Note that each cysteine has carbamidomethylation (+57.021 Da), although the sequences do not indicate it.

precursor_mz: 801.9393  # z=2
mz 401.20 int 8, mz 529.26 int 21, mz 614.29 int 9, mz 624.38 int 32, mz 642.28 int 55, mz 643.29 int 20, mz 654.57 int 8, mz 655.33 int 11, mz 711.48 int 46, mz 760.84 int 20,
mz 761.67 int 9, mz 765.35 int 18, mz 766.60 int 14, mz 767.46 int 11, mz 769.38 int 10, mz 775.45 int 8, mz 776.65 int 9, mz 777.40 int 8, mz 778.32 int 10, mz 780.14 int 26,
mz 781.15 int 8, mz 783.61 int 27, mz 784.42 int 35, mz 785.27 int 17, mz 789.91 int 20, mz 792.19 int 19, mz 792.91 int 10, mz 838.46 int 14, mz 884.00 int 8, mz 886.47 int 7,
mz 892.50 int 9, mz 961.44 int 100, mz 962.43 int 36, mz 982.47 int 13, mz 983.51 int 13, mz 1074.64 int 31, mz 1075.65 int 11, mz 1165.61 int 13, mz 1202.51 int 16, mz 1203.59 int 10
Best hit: SSILGALPVDVIANAY (high)
Modified residues: none; Precursor mass error: -1.5 ppm; Cleavages seen: 5 of 15; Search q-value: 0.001; Observed mass: 1601.864 Da; Peptide ends: one end was not made by the enzyme; Residues whose order the peaks leave open: S1-L4, G5-A6, P8-V9, D10-I12, A13-Y16
Peak identities: 765.35: y7, 961.44: y9, 1074.64: y10, 1202.51: y12, 401.20: b4, 529.26: b6, 642.28: b7, 838.46: b9, 1165.61: b12, 624.38: b7-H2O, 614.29: a7, 792.91: parent-H2O²⁺, 643.29: b7 M+1, 962.43: y9 M+1, 1075.65: y10 M+1, 1203.59: y12 M+1

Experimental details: The sample was digested using trypsin. Fragmentation type: CID. Fragments were measured at unit resolution, so match them within 0.5 m/z.